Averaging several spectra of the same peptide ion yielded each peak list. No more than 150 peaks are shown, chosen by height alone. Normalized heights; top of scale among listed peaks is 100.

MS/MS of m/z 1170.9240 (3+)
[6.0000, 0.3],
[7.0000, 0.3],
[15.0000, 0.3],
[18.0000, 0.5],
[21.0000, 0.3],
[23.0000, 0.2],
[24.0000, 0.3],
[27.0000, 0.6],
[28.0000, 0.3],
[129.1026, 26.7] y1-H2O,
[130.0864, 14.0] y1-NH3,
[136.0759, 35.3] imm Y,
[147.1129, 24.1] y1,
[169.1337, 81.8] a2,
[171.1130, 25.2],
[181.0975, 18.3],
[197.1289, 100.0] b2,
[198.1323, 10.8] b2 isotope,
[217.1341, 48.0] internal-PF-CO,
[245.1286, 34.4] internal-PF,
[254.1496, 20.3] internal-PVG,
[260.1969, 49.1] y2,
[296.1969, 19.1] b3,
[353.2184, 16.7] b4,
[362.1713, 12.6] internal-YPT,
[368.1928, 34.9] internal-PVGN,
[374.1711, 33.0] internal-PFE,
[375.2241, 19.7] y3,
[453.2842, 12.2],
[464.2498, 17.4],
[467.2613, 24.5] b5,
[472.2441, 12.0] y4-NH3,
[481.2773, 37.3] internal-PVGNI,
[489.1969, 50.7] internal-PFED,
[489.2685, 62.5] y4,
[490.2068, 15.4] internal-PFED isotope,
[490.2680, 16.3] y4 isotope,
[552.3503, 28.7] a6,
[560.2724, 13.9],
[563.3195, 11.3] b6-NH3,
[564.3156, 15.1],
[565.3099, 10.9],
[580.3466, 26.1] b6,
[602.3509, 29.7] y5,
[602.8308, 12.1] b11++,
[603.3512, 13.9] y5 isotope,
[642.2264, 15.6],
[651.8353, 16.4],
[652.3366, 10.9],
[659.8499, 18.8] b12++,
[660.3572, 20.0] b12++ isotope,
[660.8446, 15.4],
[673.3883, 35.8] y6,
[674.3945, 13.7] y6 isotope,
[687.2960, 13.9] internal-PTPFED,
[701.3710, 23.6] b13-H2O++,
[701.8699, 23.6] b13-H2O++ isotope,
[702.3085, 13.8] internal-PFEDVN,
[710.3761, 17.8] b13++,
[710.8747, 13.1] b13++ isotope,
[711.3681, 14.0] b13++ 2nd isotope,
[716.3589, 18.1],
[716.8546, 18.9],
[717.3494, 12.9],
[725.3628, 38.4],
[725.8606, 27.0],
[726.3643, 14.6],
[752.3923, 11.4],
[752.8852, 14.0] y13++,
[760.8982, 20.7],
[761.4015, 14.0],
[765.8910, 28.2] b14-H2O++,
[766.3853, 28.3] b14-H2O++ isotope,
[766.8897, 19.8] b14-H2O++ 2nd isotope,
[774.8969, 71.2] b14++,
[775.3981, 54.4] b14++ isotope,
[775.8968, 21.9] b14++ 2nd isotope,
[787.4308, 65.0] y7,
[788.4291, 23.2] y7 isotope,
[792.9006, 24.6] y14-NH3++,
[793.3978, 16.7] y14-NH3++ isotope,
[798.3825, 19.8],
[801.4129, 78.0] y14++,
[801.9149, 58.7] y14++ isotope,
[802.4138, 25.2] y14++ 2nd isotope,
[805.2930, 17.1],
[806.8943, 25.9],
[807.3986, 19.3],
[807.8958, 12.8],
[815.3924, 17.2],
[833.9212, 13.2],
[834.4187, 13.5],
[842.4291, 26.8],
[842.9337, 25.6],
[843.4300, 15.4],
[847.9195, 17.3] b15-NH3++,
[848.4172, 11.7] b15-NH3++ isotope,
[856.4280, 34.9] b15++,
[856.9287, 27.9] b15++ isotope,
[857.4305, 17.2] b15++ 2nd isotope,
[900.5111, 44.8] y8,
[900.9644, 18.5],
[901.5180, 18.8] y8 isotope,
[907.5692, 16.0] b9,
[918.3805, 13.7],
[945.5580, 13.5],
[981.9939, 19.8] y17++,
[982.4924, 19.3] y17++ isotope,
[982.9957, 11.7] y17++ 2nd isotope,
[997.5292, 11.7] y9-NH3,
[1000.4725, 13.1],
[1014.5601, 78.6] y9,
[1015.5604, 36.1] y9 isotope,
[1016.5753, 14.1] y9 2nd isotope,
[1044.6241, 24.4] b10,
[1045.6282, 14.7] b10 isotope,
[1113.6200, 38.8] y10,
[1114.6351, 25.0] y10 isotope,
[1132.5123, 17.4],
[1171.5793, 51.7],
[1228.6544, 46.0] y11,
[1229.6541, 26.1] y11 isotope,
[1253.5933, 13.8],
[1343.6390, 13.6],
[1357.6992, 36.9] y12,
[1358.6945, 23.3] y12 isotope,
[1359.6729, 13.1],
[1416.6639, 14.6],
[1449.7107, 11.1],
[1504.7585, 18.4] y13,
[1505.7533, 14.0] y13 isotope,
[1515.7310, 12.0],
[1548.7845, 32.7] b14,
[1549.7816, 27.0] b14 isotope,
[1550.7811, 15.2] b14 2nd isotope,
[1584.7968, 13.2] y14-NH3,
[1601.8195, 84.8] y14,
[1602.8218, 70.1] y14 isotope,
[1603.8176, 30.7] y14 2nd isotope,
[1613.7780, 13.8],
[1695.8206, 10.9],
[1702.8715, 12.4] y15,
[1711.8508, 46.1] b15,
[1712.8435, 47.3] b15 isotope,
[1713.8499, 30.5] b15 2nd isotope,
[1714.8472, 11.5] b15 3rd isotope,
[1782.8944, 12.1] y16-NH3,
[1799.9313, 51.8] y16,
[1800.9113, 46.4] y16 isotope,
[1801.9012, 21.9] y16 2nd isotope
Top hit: VPVGNITILHC(cam)NTEYPTPFEDVNLNAINDLK (99%)
Modifications: carbamidomethylation on C11
Theoretical neutral mass: 3509.7501 Da
Explained intensity: 78%
Order taken from the database: V1-P2, T7-L9

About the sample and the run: The material is from Escherichia coli. Fragmentation | HCD.